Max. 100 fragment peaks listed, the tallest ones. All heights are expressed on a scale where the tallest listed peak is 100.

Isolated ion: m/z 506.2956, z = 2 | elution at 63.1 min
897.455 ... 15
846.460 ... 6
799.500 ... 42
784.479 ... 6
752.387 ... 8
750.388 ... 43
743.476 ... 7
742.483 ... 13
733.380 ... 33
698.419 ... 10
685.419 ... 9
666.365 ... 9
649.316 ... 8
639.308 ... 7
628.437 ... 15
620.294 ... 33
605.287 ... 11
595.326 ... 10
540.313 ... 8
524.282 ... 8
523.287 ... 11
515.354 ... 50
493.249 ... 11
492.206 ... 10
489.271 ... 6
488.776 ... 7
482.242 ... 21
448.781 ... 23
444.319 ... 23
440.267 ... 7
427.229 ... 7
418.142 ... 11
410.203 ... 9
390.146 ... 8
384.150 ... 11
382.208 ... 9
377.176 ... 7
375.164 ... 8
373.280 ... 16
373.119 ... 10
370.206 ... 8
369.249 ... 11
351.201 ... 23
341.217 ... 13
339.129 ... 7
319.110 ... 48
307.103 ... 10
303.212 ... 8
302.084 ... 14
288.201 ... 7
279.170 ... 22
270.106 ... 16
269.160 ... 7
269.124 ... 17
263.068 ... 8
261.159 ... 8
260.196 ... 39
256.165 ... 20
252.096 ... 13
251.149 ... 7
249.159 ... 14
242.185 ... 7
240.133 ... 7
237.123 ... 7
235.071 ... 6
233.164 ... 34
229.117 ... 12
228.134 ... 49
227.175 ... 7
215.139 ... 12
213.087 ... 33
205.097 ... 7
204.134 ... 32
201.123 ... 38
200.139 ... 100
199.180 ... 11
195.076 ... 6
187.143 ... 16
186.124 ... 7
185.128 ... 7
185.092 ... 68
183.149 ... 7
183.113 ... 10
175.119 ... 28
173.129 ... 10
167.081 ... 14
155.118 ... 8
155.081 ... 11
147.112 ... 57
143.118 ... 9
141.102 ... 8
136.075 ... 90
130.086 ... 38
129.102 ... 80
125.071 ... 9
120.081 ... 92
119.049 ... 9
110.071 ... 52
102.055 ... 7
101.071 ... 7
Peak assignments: 129.102 y1-H2O, 130.086 y1-NH3, 147.112 y1, 185.092 a2, 195.076 b2-H2O, 213.087 b2, 242.185 y2-H2O, 252.096 b3-H2O, 256.165 int. LAA, 260.196 y2, 269.124 int. PGN, 270.106 b3, 369.249 int. LAAL, 370.206 int. NLAA, 373.280 y3, 382.208 int. PGNL, 384.150 b4, 440.267 y9-NH3(2+), 444.319 y4, 448.781 y9(2+), 515.354 y5, 524.282 int. PGNLAA, 628.437 y6, 639.308 b7, 742.483 y7, 752.387 b8, 799.500 y8
Potential peptides:
#1 DPGNLAALLK 99%
Calculated mass: 1010.5760 Da
Error: +0.6 ppm
Cleavages seen: 9 of 9
Precursor neutral mass: 1010.577 Da
Residues whose order the peaks leave open: none

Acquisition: Sample origin: Drosophila melanogaster. Cleavage enzyme: trypsin. The instrument in this experiment was Q Exactive; ions were fragmented by HCD.